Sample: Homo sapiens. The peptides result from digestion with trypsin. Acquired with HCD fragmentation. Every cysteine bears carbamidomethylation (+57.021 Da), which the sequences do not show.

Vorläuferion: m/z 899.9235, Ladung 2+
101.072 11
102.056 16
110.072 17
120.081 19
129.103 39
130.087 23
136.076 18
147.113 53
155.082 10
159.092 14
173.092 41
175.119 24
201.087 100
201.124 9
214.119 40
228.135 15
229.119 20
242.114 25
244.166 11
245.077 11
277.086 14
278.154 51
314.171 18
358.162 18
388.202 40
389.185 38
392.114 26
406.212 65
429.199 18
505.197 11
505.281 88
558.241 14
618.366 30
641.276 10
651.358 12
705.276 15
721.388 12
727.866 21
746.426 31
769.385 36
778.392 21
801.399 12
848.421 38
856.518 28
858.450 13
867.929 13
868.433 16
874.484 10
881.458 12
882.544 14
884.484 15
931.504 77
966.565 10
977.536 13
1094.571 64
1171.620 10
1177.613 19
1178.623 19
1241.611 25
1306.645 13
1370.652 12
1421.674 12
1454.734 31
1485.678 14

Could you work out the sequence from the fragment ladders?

The 2+ precursor ion, m/z 899.9235, has neutral mass 1797.832 Da.

Beginning at water plus a proton (19.018), read the y ions from the C-terminus:
y1 147.113: +128.095 = K
y2 278.154: +131.041 = M
y3 406.212: +128.058 = Q
y4 505.281: +99.069 = V
y5 618.366: +113.085 = L/I
y6 746.426: +128.060 = Q
y7 874.484: +128.058 = Q
y8 931.504: +57.020 = G
y9 1094.571: +163.067 = Y
y10 1241.611: +147.040 = M(+15.99)
y11 1370.652: +129.041 = E
y12 1485.678: +115.026 = D
What remains between the final y ion and the whole peptide (MH+)? 313.16 = residues left unassigned

b ions: N-terminus first, starting mass one proton (1.007):
b2 201.087: +200.080 = perhaps A + E (order unknown)
b3 314.171: +113.084 = L/I
b4 429.199: +115.028 = D
b5 558.241: +129.042 = E
b6 705.276: +147.035 = M(+15.99)

Combined: <200.080>LDEM[+15.9949]YGQQLVQMK. These steps give only the mass of each gap. Each L may be isoleucine.

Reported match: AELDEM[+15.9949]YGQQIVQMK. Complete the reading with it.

200.080: AE, 200.080 by calculation
Its calculated mass is 1797.828 Da, and the precursor gives 1797.832.

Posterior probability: 99%
Fragment annotation:
101.072: imm(Q)
102.056: imm(E)
129.103: y1-H2O
130.087: y1-NH3
136.076: imm(Y)
147.113: y1
173.092: a2
201.087: b2
201.124: LD-CO internal
228.135: VQ internal
229.119: LD internal
245.077: DE internal
277.086: EM[+15.9949] internal
278.154: y2
314.171: b3
358.162: ELD internal
388.202: y3-H2O
389.185: y3-NH3
392.114: DEM[+15.9949] internal
406.212: y3
429.199: b4
505.197: LDEM[+15.9949] internal
505.281: y4
558.241: b5
618.366: y5
641.276: b6-CH4SO
705.276: b6
746.426: y6
867.929: parent-CH4SO++
868.433: parent-CH4SO++ iso1
874.484: y7
931.504: y8
1094.571: y9
1177.613: y10-CH4SO
1178.623: y10-CH4SO iso1
1241.611: y10
1306.645: y11-CH4SO
1370.652: y11
1421.674: y12-CH4SO
1485.678: y12